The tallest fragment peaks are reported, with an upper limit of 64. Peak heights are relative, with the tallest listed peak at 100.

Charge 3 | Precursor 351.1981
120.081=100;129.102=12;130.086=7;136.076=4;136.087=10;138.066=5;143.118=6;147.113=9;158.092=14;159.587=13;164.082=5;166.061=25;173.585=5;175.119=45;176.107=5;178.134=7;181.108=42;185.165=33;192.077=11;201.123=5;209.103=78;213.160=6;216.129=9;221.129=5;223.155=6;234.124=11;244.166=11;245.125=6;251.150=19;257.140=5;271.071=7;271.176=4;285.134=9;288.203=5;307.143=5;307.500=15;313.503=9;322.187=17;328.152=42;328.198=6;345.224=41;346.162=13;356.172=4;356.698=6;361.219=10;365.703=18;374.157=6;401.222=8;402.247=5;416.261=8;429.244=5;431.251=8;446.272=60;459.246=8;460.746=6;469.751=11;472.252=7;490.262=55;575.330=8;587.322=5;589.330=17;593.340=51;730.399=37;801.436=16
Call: IHAHFTGLR
ID confidence: 0.99
Modified residues: none
Molecular formula: C48H74N16O11
Calculated monoisotopic mass: 1050.5723 Da
Precursor mass error: +0.2 ppm
Share of listed intensity explained: 63%
Bond coverage: 8 of 8
From protein: Seipin (BSCL2, Q96G97)
Protein's organism: Homo sapiens
Observed mass: 1050.572 Da
Order taken from the database: none
Interpreted peaks:
- immonium F, 120.081
- int. HA, 209.103
- y4, 446.272
- y5, 593.340
- y1, 175.119
- int. HA-CO, 181.108
- y3, 345.224
- y6, 730.399
- b2, 251.150
- y6^2, 365.703
- b3, 322.187
- y7, 801.436
- y1-NH3, 158.092
- int. HAH, 346.162
- y8^2, 469.751
- int. HF, 285.134
- y8^3, 313.503
- b4, 459.246
- a4, 431.251
- y7^2, 401.222
- y5-H2O, 575.330
- a2, 223.155
- y6-H2O^2, 356.698
- y3-NH3, 328.198
- y8-H2O^2, 460.746
- y4-NH3, 429.244
- int. HF-CO, 257.140
- y2, 288.203
- int. AHF, 356.172
- y2-NH3, 271.176

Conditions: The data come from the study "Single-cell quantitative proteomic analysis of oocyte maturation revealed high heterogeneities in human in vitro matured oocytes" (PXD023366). Biological source: Homo sapiens. Sample conditions: material: oocyte (single cell); time: metaphase II; treatment: in vitro maturation. Digestion enzyme: trypsin. Precursors were fragmented using HCD; instrument: Q Exactive HF.